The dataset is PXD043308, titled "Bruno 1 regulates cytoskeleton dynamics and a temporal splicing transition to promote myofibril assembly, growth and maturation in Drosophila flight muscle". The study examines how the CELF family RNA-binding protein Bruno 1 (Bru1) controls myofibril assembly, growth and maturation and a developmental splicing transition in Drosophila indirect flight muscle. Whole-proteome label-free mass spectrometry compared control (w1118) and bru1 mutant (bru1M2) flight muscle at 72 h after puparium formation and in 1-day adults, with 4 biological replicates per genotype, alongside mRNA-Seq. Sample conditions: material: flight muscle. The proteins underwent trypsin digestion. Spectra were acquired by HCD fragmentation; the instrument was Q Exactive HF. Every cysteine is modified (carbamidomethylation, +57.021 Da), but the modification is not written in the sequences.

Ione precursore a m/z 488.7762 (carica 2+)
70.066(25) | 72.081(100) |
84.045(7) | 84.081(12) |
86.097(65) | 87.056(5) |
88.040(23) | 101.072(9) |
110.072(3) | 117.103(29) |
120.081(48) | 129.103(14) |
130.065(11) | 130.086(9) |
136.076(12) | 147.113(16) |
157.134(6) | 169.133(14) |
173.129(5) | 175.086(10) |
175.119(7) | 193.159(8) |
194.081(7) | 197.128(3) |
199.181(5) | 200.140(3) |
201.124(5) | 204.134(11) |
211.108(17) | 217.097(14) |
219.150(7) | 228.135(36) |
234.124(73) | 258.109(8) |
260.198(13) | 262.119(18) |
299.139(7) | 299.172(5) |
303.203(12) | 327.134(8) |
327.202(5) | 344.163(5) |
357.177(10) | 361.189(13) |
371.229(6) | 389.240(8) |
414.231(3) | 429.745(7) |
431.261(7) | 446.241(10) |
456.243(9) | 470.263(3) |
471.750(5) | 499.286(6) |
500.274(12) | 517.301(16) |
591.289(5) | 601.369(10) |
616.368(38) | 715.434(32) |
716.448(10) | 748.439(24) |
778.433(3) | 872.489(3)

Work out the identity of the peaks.
V immonium (72.081), E-H2O immonium (84.045), K-NH3 immonium (84.081), L/I immonium (86.097), a1+ (87.056), Q immonium (101.072), F immonium (120.081), y1-H2O+ (129.103), y1-NH3+ (130.086), y1+ (147.113), int. VQ-CO (200.140), int. VQ (228.135), a2+ (234.124), int. QE (258.109), y2+ (260.198), b2+ (262.119), int. VVQ (327.202), b3-NH3+ (344.163), int. VQE (357.177), b3+ (361.189), y3-H2O+ (371.229), y3+ (389.240), int. VVQE (456.243), int. VQEL (470.263), y4-H2O+ (499.286), y4-NH3+ (500.274), y4+ (517.301), y5+ (616.368), y6+ (715.434)

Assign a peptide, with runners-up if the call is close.
NFVVQELK, 99%